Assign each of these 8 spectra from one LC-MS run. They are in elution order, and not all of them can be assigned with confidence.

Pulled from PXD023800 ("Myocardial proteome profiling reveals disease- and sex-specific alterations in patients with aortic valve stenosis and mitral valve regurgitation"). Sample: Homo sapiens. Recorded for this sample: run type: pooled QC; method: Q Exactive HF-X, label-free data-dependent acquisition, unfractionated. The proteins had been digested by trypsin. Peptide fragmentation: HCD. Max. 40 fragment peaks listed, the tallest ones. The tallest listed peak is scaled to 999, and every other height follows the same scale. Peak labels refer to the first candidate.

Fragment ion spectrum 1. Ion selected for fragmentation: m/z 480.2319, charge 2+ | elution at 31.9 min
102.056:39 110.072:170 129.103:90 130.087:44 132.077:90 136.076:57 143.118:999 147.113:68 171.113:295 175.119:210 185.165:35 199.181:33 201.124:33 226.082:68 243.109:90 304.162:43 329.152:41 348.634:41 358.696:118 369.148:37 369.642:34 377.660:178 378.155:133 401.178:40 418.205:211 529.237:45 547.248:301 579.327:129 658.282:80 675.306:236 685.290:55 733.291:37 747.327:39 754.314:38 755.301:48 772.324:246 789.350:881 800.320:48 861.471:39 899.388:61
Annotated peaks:
- 175.119: y1 +R
- 304.162: y2 +E
- 418.205: y3 +N
- 547.248: y4 +E
- 675.306: y5 +Q
- 789.350: y6 +N
- 171.113: b2 +AV
- 401.178: y3-NH3
- 529.237: y4-H2O
- 658.282: y5-NH3
- 329.152: y5-H2O++
- 772.324: y6-NH3
- 143.118: a2
- 243.109: internal NQ
- 102.056: imm(E)
Sequence: AVNQENER, 0.99
Share of listed intensity explained: 69%
Species: Homo sapiens
Neutral mass: 958.449 Da

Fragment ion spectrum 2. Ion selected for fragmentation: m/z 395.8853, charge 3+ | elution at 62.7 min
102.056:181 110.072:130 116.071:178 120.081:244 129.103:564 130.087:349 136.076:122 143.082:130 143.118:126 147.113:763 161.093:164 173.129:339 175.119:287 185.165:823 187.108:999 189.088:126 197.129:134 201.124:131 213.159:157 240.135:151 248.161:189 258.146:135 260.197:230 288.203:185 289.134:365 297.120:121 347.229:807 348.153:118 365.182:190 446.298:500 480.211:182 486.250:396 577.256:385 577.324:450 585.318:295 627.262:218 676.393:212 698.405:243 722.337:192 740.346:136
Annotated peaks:
- 147.113: y1 +K
- 260.197: y2 +L
- 347.229: y3 +S
- 446.298: y4 +V
- 258.146: b2 +KE
- 627.262: b5 +E[-18.0106]EE
- 740.346: b6 +L
- 129.103: y1-H2O
- 130.087: y1-NH3
- 240.135: b2-H2O
- 480.211: b4-H2O
- 722.337: b6-H2O
- 102.056: imm(E)
Sequence: KEE[-18.0106]EELVSLK, 0.30 / KEEE[-18.0106]ELVSLK, 0.30 / KEEEE[-18.0106]LVSLK, 0.15 / KE[-18.0106]EEELVSLK, 0.10
Species: Homo sapiens
Neutral mass: 1184.634 Da

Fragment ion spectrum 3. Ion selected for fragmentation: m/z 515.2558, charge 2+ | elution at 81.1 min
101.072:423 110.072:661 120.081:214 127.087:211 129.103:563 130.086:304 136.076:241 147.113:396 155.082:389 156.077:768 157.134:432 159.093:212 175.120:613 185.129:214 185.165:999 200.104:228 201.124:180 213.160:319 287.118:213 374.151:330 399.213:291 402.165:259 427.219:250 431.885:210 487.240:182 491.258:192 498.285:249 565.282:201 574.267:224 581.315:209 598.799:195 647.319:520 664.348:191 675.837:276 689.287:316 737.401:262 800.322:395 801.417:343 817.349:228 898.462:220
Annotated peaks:
- 156.077: y1 +H
- 287.118: y2 +M
- 374.151: y3 +S
- 487.240: y4 +L
- 574.267: y5 +S
- 689.287: y6 +D
- 817.349: y7 +Q
- 213.160: b2 +VL
- 800.322: y7-NH3
- 185.165: a2
- 101.072: imm(Q)
- 110.072: imm(H)
Sequence: VLQDSLSMH, 0.99
Share of listed intensity explained: 39%
Species: Homo sapiens
Neutral mass: 1028.497 Da

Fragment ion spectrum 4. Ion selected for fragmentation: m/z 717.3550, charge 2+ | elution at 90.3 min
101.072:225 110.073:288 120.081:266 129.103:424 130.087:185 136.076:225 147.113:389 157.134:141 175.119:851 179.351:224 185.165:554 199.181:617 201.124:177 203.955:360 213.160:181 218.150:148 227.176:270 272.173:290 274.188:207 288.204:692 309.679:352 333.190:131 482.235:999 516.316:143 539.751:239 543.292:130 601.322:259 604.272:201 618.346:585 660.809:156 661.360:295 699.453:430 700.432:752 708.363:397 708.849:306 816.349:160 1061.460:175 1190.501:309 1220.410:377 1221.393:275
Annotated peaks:
- 175.119: y1 +R
- 272.173: y2 +P
- 618.346: y4 +W[+3.9949]R
- 482.235: y7++ +TED
- 539.751: y8++ +D
- 604.272: y9++ +E
- 660.809: y10++ +I
- 227.176: b2 +LI
- 601.322: y4-NH3
- 1061.460: y8-NH3
- 1190.501: y9-NH3
- 199.181: a2
- 708.849: parent-NH3++
Sequence: LIEDTEDW[+3.9949]RPR, 0.90
Share of listed intensity explained: 39%
Species: Homo sapiens
Neutral mass: 1432.695 Da

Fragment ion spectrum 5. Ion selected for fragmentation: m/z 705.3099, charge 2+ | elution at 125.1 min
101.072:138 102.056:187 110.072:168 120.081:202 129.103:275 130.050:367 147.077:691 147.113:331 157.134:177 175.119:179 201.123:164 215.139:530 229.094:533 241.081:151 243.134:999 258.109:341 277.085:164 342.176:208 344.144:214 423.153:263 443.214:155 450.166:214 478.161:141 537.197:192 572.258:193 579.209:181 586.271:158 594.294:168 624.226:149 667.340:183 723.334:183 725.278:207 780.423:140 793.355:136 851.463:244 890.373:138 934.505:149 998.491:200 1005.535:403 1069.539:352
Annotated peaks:
- 147.077: y1 +Q
- 423.153: y3 +M[+15.9949]E
- 537.197: y4 +N
- 624.226: y5 +S
- 725.278: y6 +T
- 243.134: b2 +LE
- 586.271: b5 +LDD
- 130.050: y1-NH3
- 258.109: y2-H2O
- 215.139: a2
- 201.123: internal VT
- 277.085: internal M[+15.9949]E
- 344.144: internal LDD
- 443.214: internal LDDV
- 450.166: internal TSNM[+15.9949]
- 478.161: internal SNM[+15.9949]E
- 101.072: imm(Q)
- 102.056: imm(E)
Sequence: LELDDVTSNM[+15.9949]EQ, 0.99
Share of listed intensity explained: 52%
Neutral mass: 1408.605 Da

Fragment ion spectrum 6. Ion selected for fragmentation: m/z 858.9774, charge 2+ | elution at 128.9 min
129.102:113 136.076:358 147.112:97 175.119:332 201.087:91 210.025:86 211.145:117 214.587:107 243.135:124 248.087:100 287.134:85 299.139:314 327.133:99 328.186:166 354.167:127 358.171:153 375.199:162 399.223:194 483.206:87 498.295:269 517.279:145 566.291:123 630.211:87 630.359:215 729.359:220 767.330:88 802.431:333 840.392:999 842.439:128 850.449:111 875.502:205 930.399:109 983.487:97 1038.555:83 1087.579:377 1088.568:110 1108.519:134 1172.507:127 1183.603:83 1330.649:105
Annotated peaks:
- 147.112: y1 +K
- 566.291: y4 +TW[+3.9949]Q
- 875.502: y7 +PVI
- 1087.579: y9 +PD
- 802.431: y14++
- 211.145: b2 +IP
- 630.359: b6
- 842.439: b8 +PD
- 1038.555: b10 +PV
- 129.102: y1-H2O
- 850.449: parent-NH3++
- 517.279: internal PFSGK
Sequence: IPFSGKPDPVITW[+3.9949]QK, 0.85 / none of these, 0.15
Share of listed intensity explained: 29%
Species: Homo sapiens
Neutral mass: 1715.940 Da

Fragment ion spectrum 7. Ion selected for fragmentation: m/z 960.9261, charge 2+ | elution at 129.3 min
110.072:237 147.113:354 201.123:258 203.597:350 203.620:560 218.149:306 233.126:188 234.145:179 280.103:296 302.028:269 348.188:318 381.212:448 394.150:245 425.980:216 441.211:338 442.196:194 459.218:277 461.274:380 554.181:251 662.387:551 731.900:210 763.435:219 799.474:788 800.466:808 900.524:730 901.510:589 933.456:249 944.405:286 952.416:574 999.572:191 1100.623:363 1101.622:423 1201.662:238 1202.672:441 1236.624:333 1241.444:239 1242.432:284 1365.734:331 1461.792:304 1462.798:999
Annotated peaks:
- 147.113: y1 +K
- 218.149: y2 +A
- 381.212: y3 +Y
- 662.387: y6 +PAI
- 763.435: y7 +T
- 1236.624: y11
- 280.103: b2 +[+27.9949]-HN
- 394.150: b3 +N
- 554.181: b4 +C[+57.0215]
- 201.123: y2-NH3
- 1241.444: b10-H2O
- 1242.432: b10-NH3
- 952.416: parent-NH3++
- 110.072: imm(H)
Sequence: [+27.9949]-HNNC[+57.0215]MAEC[+57.0215]LTPAIYAK, 0.80 / none of these, 0.20
Neutral mass: 1919.838 Da

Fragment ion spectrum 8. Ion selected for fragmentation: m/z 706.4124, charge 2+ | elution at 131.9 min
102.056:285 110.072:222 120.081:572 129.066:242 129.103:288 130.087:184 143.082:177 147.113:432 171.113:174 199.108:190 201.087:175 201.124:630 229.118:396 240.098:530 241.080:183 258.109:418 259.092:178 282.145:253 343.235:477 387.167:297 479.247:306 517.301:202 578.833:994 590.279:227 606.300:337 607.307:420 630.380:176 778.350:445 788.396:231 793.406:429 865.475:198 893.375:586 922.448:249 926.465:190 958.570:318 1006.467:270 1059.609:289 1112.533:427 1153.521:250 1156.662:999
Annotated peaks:
- 147.113: y1 +K
- 517.301: y4 +LEQ
- 630.380: y5 +L
- 1059.609: y9
- 1156.662: y10 +P
- 578.833: y10++
- 143.082: b2 +AA
- 129.103: y1-H2O
- 130.087: y1-NH3
- 102.056: imm(E)
Sequence: AAIPTNTLLLEQK, 0.99
Share of listed intensity explained: 29%
Species: Homo sapiens
Neutral mass: 1410.810 Da